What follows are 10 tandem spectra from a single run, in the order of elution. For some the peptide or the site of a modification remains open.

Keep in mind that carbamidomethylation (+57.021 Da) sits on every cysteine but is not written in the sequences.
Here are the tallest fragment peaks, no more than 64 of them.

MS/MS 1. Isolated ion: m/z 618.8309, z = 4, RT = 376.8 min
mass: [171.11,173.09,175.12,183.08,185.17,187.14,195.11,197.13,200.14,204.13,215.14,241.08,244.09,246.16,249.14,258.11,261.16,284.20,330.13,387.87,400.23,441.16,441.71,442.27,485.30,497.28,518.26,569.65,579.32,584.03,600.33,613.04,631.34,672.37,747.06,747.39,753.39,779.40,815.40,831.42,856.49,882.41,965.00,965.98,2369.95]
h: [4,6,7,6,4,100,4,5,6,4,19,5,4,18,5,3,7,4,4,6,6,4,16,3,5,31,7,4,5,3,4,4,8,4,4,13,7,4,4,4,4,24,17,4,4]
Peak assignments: 204.13 is y2+ +GK; 261.16 is y3+ +G; 518.26 is y6+ +DAA; 631.34 is y7+ +I; 831.42 is y17++; 965.00 is y20++ +PGL; 215.14 is b2+ +TL; 779.40 is y16-NH3++; 197.13 is b2-H2O+; 187.14 is a2+; 171.11 is internal-GL; 173.09 is internal-TA; 200.14 is internal-AK; 258.11 is internal-QE; 442.27 is internal-LEAK
Putative peptide: TLEAKPGLSGSLKETAQEIDAAGGK picked at isotope +1
P(correct): 90%
Precursor neutral mass: 2471.294 Da (M+1 peak)

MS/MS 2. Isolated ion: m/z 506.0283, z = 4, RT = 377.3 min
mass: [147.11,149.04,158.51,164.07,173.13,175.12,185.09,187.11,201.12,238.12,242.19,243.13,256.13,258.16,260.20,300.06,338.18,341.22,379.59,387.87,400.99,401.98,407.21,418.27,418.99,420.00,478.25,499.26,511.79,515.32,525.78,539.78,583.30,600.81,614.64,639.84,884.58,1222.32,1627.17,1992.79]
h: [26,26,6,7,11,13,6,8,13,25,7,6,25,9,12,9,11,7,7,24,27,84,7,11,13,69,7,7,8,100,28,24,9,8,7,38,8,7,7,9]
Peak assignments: 147.11 is y1+ +K; 260.20 is y2+ +L; 418.27 is y4+ +SA; 515.32 is y5+ +P; 258.16 is y5++; 201.12 is b2+ +TV; 338.18 is b3+ +H; 525.78 is b10++; 639.84 is b12++ +ID; 242.19 is y2-H2O+; 173.13 is a2+; 238.12 is internal-PSA-H2O; 256.13 is internal-PSA
Putative peptide: TVHEN[Deamidated]GKIAVIDVEPSALK
P(correct): 80%
Precursor neutral mass: 2020.084 Da

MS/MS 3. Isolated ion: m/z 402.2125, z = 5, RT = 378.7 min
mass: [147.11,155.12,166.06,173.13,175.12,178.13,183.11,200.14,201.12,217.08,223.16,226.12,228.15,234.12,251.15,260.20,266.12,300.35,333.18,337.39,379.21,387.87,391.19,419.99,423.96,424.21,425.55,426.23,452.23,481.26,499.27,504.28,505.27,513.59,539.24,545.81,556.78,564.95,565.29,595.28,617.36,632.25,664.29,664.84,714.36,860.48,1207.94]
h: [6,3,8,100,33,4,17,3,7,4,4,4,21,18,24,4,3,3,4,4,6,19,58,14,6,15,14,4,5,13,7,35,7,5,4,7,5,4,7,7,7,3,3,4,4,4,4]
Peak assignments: 175.12 is y1+ +R; 391.19 is y3+ +SE; 504.28 is y4+ +I; 617.36 is y5+ +I; 860.48 is y7+ +DK; 499.27 is y8++ +H; 333.18 is y8+++; 714.36 is y12++; 564.95 is y14+++ +HQ; 201.12 is b2+ +SL; 183.11 is b2-H2O+; 173.13 is a2+; 217.08 is internal-DT; 223.16 is internal-LH-CO; 251.15 is internal-LH; 266.12 is internal-HQ; 379.21 is internal-LHQ; 565.29 is y14+++ 13C
Putative peptide: SLLHQVDTDHDKIISER picked at isotope +1
P(correct): 99%
Precursor neutral mass: 2006.026 Da (M+1 peak)

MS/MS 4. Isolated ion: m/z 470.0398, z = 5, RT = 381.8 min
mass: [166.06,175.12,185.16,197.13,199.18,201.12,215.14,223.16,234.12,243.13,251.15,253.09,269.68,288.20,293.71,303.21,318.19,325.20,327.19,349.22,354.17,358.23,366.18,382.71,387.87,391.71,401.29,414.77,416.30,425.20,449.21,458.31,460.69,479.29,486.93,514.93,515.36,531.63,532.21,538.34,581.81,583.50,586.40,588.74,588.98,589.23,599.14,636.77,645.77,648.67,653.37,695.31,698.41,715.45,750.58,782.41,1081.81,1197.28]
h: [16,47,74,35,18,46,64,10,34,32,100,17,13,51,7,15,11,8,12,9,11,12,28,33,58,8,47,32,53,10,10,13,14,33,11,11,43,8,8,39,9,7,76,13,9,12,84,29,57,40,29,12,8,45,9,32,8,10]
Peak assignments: 303.21 is y2+ +RK; 416.30 is y3+ +L; 515.36 is y4+ +V; 586.40 is y5+ +A; 293.71 is y5++; 715.45 is y6+ +E; 358.23 is y6++; 414.77 is y7++ +L; 479.29 is y8++ +E; 531.63 is y14+++; 588.98 is y16+++ +GD; 251.15 is b2+ +LH; 366.18 is b3+ +D; 588.74 is b11++; 645.77 is b12++ +N; 695.31 is b13++ +V; 349.22 is y6-H2O++; 449.21 is b4-H2O+; 636.77 is b12-H2O++; 223.16 is a2+
Putative peptide: LHDTN[Deamidated]GDGHLDNVELEAVLRK
P(correct): 85%
Error: +0.6 ppm
Precursor neutral mass: 2345.163 Da

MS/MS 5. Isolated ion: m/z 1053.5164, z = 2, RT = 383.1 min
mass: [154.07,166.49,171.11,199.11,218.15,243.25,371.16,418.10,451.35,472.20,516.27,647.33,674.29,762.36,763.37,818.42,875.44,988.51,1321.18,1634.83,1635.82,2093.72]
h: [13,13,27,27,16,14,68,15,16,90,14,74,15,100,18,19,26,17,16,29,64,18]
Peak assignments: 218.15 is y2+ +AK; 647.33 is y7+; 762.36 is y8+ +N[Deamidated]; 875.44 is y9+ +I; 988.51 is y10+ +I; 1634.83 is y16+; 199.11 is b2+ +TP; 472.20 is b5+ +TGD; 171.11 is a2+; 371.16 is internal-PTGD
Putative peptide: TPTGDPFSLSDIIN[Deamidated]GESGVAK
P(correct): 90%
Error: +0.9 ppm
Precursor neutral mass: 2105.018 Da

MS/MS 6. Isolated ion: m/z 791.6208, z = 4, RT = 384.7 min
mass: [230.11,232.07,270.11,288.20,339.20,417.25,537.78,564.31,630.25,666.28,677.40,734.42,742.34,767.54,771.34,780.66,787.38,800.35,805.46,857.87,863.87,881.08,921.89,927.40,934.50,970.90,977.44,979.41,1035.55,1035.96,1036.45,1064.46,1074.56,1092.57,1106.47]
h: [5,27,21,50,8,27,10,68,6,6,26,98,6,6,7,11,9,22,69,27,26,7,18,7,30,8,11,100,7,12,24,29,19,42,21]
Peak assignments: 288.20 is y2+ +IR; 417.25 is y3+ +E; 564.31 is y4+ +F; 677.40 is y5+ +L; 339.20 is y5++; 734.42 is y6+ +G; 805.46 is y7+ +A; 934.50 is y8+ +E; 1035.55 is y9+ +T; 1092.57 is y10+ +G; 232.07 is b2+ +AC; 800.35 is b14++; 857.87 is b15++ +D; 921.89 is b16++ +Q; 979.41 is b17++ +D; 1035.96 is b18++ +I; 1064.46 is b19++ +G; 1074.56 is y10-H2O+; 537.78 is y10-H2O++; 970.90 is b17-NH3++; 1106.47 is b20-NH3++; 230.11 is internal-GAT
Putative peptide: ACGATVCHRTDELQDQDIGTEAGLFEIR picked at isotope +1
P(correct): 99%
Precursor neutral mass: 3162.454 Da (M+1 peak)

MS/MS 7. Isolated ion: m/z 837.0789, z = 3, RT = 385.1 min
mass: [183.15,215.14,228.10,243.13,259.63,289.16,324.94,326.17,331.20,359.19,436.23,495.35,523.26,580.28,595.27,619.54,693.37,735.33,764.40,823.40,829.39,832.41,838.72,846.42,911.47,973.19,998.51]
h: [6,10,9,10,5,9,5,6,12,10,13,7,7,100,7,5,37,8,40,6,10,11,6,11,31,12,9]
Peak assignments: 289.16 is y3+ +GGR; 436.23 is y4+ +F; 523.26 is y5+ +S; 580.28 is y6+ +G; 693.37 is y7+ +L; 764.40 is y8+ +A; 911.47 is y9+ +F; 998.51 is y10+ +S; 832.41 is y17++; 243.13 is b2+ +LE; 846.42 is b8+; 823.40 is y17-H2O++; 326.17 is b3-H2O+; 829.39 is b8-NH3+; 215.14 is a2+; 595.27 is internal-PIDGPD
Putative peptide: LETSTSNLPIDGPDASFALGSFGGR
P(correct): 90%
Error: +0.6 ppm
Precursor neutral mass: 2508.215 Da

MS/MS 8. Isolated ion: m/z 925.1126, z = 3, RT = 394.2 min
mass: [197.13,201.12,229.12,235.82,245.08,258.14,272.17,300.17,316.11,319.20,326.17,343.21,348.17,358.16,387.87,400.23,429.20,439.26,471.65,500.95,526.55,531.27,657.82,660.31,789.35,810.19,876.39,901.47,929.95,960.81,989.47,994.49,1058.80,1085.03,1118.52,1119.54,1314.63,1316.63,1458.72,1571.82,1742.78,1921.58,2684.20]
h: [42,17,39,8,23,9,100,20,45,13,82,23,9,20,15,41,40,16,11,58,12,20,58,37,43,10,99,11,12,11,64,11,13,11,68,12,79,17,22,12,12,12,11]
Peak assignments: 272.17 is y2+ +PR; 343.21 is y3+ +A; 400.23 is y4+ +G; 531.27 is y5+ +M; 660.31 is y6+ +E; 789.35 is y7+ +E; 876.39 is y8+ +S; 989.47 is y9+ +L; 1118.52 is y10+ +E; 1314.63 is y12+ +PV; 657.82 is y12++; 300.17 is b2+ +LW; 901.47 is b8+; 1458.72 is b13+; 197.13 is internal-PV; 201.12 is internal-SL; 229.12 is internal-VE; 245.08 is internal-ED; 316.11 is internal-EDA; 326.17 is internal-EPV; 358.16 is internal-IED; 429.20 is internal-AIED; 439.26 is internal-PVEL
Putative peptide: LWDSSLKAIEDAEPVELSEEMGAPR picked at isotope +1
P(correct): 90%
Precursor neutral mass: 2772.316 Da (M+1 peak)

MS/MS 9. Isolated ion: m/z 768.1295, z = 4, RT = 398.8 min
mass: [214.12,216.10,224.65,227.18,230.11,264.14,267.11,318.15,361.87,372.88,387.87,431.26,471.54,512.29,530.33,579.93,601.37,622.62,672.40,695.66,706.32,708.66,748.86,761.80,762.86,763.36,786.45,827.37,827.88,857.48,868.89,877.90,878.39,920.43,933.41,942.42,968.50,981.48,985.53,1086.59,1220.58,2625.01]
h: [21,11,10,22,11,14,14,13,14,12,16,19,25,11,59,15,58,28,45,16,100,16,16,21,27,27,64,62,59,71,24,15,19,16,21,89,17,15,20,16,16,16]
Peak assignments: 431.26 is y4+; 530.33 is y5+ +V; 601.37 is y6+ +A; 672.40 is y7+ +A; 786.45 is y8+ +N; 857.48 is y9+ +A; 985.53 is y11+ +GA; 1086.59 is y12+ +T; 267.11 is b2+ +HE; 706.32 is b11++; 762.86 is b12++ +I; 827.37 is b13++ +E; 877.90 is b14++ +T; 942.42 is b15++ +E; 968.50 is y11-NH3+; 868.89 is b14-H2O++; 933.41 is b15-H2O++; 214.12 is internal-VN; 230.11 is internal-TGA; 763.36 is b12++ 13C
Putative peptide: HEQEIERDLNM[Oxidation]IETEVTGAANAAVNVAK picked at isotope +1
P(correct): 99%
Precursor neutral mass: 3068.489 Da (M+1 peak)

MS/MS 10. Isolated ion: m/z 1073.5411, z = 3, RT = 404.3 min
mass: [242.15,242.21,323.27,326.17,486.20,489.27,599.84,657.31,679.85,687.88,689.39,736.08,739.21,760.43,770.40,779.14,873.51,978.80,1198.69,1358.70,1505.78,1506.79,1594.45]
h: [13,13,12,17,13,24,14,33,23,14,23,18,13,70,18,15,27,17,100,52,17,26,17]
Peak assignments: 489.27 is y4+; 689.39 is y6+ +SL; 760.43 is y7+ +A; 873.51 is y8+ +L; 1198.69 is y11+ +PLD; 599.84 is y11++; 1358.70 is y12+ +C; 679.85 is y12++; 1505.78 is y13+ +F; 657.31 is b6+; 770.40 is b7+ +I; 326.17 is internal-PLD; 1506.79 is y13+ 13C
Putative peptide: EAVEDIIQQSGNSEVIFCPLDLASLQSVR picked at isotope +1
P(correct): 90%
Precursor neutral mass: 3217.601 Da (M+1 peak)

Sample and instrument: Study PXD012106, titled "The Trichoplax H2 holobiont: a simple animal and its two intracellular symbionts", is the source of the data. Species: Trichoplax sp. H2. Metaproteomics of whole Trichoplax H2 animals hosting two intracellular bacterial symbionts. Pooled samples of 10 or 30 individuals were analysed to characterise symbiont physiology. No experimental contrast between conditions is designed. Protease for the digest: trypsin. Fragmentation: HCD; instrument: Q Exactive.